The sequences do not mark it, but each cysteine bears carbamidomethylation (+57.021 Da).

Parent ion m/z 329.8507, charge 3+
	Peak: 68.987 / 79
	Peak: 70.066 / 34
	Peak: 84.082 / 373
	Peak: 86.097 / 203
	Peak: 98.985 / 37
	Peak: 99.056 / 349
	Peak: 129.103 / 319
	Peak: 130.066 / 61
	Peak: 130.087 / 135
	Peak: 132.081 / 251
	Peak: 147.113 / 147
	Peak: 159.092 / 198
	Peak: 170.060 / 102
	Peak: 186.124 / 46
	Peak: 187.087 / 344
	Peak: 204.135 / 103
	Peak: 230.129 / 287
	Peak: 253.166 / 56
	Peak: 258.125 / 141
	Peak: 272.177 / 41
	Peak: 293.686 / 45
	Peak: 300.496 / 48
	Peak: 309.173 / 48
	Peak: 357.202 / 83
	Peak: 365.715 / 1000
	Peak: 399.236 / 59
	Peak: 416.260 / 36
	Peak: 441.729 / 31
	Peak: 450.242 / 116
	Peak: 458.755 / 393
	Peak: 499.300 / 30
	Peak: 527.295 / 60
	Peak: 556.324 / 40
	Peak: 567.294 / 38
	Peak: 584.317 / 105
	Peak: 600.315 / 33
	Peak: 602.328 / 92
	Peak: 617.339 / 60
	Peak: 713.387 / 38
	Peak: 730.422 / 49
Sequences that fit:
#1 AWLREQGK (99%)
Mods: none
Formula: C44H70N14O12
Calculated monoisotopic mass: 986.5298 Da
Mass error: +0.5 ppm
Share of listed intensity explained: 67%
Protein's organism: Mus musculus
Measured neutral mass: 986.530 Da
Order taken from the database: R4-Q6
Assigned peaks: imm K-NH3 (84.082); imm L/I (86.097); y1-H2O (129.103); y1-NH3 (130.087); y1 (147.113); imm W (159.092); y2-H2O (186.124); y2 (204.135); a2 (230.129); b2 (258.125); y5²⁺ (309.173); y6-NH3²⁺ (357.202); y6²⁺ (365.715); int LRE (399.236); y7-NH3²⁺ (450.242); y7²⁺ (458.755); int LREQ (527.295); y5-NH3 (600.315); y5 (617.339); y6 (730.422)

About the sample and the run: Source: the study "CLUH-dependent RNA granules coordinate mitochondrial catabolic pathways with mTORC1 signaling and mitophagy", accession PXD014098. The biological material was derived from Mus musculus. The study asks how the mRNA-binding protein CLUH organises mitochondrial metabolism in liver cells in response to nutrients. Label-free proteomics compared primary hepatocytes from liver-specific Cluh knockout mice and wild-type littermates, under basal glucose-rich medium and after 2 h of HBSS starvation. Recorded for this sample: material: primary hepatocytes; genotype: liver-specific Cluh knockout. The proteins had been digested by trypsin. How were the spectra acquired? On Q Exactive, using HCD.